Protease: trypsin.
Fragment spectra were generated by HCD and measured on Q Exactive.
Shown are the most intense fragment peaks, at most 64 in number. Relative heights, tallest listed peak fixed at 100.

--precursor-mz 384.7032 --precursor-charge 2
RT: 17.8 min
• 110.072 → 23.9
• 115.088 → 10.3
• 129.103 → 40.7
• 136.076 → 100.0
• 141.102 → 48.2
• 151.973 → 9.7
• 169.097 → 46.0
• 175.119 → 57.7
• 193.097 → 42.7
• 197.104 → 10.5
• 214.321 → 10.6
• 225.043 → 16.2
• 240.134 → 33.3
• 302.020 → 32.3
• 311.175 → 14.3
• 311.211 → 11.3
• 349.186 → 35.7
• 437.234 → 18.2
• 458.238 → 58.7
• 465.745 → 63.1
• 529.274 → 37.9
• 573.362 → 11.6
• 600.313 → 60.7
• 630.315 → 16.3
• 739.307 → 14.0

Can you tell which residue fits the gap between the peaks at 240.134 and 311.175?
A gap of 71.041 fits alanine (A), residue mass 71.037.

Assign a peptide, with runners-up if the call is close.
APAAPADR
Assignment confidence: high, 99%

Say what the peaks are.
y1 = 175.119, y4 = 458.238, y5 = 529.274, y6 = 600.313, y7^2 = 349.186, b2 = 169.097, b3 = 240.134, b4 = 311.175, a2 = 141.102

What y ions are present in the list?
y1, y4, y5, y6 and y7.

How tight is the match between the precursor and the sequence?
Error -1.0 ppm vs. calculated m/z 384.7036.